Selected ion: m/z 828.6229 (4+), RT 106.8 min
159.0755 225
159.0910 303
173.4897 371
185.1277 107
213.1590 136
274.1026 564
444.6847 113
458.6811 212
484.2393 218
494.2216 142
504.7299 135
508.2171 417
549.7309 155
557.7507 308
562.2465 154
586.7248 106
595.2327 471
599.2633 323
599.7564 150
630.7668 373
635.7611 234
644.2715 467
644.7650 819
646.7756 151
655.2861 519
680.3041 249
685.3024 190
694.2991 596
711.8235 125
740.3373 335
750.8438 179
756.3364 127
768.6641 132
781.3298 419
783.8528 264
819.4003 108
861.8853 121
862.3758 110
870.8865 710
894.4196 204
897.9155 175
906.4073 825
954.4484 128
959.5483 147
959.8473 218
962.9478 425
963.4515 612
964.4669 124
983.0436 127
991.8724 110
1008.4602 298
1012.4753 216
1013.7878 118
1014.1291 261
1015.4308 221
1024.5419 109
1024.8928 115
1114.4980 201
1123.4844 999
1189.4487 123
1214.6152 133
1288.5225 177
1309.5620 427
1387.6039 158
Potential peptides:
1. TGDPSGERNDC[Carbamidomethyl]VVLASSSGLWN[Deamidated]NIHC[Carbamidomethyl]SSYK	good, 95%
Chemical formula: C137H211N41O51S2; Calculated mass: 3310.4619 Da; Matched intensity: 69%; Cleavages seen: 17 of 29; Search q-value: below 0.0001; Organism: Mus musculus; Order not shown by the fragments: T1-G2, P4-C11, S27-K30
Annotation: 159.0755 [b2+]; 159.0910 [imm(W)]; 185.1277 [internal LA]; 213.1590 [internal VL]; 274.1026 [b3+]; 484.2393 [y4+]; 504.7299 [y8++]; 562.2465 [y9++]; 586.7248 [b11-NH3++]; 595.2327 [b11++]; 635.7611 [b12-H2O++]; 644.2715 [y5+]; 644.7650 [b12++]; 646.7756 [y10-NH3++]; 655.2861 [y10++]; 685.3024 [b13-H2O++]; 694.2991 [b13++]; 711.8235 [y11++]; 740.3373 [y12++]; 750.8438 [b14++]; 781.3298 [y6+]; 783.8528 [y13++]; 861.8853 [y15-H2O++]; 862.3758 [y15-NH3++]; 870.8865 [y15++]; 894.4196 [y7+]; 906.4073 [y16++]; 962.9478 [y17++]; 963.4515 [y17++ 13C]; 1008.4602 [y8+]; 1012.4753 [y18++]; 1123.4844 [y9+]; 1189.4487 [b11+]; 1288.5225 [b12+]; 1309.5620 [y10+]; 1387.6039 [b13+]

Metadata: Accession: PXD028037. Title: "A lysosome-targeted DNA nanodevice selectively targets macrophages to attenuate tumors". The material is from Mus musculus. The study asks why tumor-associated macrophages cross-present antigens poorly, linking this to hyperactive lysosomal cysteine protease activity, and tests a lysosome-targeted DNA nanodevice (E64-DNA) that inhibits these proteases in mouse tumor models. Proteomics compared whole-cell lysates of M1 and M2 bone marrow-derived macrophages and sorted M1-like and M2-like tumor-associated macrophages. Protease for the digest: trypsin. Which instrument and fragmentation? Orbitrap Fusion Lumos and HCD.